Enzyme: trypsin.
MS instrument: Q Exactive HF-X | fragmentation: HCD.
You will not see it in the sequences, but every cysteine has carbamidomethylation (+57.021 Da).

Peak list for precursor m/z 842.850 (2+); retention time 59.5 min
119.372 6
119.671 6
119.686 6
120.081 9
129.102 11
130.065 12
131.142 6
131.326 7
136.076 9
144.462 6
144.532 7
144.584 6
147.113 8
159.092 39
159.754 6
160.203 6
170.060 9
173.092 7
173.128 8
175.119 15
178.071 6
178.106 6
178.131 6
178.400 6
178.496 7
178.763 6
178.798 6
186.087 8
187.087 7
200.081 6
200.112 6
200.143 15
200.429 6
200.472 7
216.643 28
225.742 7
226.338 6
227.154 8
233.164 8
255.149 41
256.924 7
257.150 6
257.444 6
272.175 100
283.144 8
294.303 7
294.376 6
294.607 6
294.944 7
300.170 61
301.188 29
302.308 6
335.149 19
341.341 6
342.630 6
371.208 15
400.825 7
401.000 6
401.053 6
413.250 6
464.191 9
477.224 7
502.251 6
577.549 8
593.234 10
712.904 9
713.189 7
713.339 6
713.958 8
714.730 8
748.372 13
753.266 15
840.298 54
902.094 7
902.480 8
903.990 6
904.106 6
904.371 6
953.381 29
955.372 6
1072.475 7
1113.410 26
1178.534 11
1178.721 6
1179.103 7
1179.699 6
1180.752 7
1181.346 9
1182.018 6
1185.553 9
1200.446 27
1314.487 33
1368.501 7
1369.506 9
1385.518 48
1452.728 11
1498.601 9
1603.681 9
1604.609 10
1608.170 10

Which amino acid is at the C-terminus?
R, that is, arginine.

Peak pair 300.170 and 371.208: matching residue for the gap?
The observed gap, 71.038, agrees with the residue mass of alanine (A), 71.037.

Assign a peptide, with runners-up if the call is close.
WLANSCLSCEECR
Match confidence: very strong, 99%

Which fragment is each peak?
272.175 = a2; 300.170 = b2; 840.298 = y6; 1385.518 = y11; 159.092 = immonium W; 1314.487 = y10; 953.381 = y7; 1200.446 = y9; 1113.410 = y8; 335.149 = y2; 371.208 = b3; 753.266 = y5; 175.119 = y1; 593.234 = y4; 1498.601 = y12; 464.191 = y3; 1369.506 = y11-NH3 M+1; 186.087 = int. AN; 1368.501 = y11-NH3

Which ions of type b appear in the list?
b2 and b3.